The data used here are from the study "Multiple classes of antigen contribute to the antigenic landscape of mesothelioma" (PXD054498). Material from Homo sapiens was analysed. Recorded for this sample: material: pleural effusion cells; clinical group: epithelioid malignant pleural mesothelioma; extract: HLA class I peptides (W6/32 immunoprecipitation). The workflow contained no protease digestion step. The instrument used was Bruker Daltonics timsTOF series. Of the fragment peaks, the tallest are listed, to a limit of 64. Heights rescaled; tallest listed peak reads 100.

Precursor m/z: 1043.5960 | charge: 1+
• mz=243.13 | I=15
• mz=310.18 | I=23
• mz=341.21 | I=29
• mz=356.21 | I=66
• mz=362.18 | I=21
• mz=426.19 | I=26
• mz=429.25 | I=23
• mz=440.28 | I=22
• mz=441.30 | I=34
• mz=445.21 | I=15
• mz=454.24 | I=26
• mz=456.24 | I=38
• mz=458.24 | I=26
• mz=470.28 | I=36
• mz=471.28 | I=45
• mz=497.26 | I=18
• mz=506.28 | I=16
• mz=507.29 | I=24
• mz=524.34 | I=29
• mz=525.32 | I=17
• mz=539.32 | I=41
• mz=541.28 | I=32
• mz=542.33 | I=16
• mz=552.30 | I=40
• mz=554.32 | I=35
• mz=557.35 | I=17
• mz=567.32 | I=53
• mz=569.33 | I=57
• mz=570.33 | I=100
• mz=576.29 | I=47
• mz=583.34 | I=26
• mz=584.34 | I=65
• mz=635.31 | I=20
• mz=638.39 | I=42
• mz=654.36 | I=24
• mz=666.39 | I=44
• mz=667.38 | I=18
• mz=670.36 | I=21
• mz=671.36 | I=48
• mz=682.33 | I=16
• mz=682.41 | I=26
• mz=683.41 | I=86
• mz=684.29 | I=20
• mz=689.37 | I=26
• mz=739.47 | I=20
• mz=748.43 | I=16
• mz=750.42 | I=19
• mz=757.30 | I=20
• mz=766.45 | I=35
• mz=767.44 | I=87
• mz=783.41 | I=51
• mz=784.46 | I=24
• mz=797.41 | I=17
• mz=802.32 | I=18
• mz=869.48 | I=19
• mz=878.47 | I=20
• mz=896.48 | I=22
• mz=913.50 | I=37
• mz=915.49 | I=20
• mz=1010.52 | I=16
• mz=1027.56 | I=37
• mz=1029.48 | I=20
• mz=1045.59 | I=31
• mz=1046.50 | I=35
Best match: IELLNVTEL
Confidence: firm, 99%
Modifications: none
Elemental formula: C47H82N10O16
Calculated mass: 1042.5910 Da
Error: -2.2 ppm
Share of listed intensity explained: 16%
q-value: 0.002
Protein match: Signal transducer and activator of transcription 1-alpha/beta (STAT1, P42224)
Organism: Homo sapiens
Order not fixed by the main ion series: I1-E2, L4-N5, T7-L9
Peak annotations:
ion	m/z
b_2+	243.13
b_3+	356.21
y_3+	362.18
b_5+	583.34
y_6-H2O+	670.36
y_6-NH3+	671.36
b_6+	682.41
b_7-NH3+	766.45
y_7-NH3+	784.46
y_8-NH3+	913.50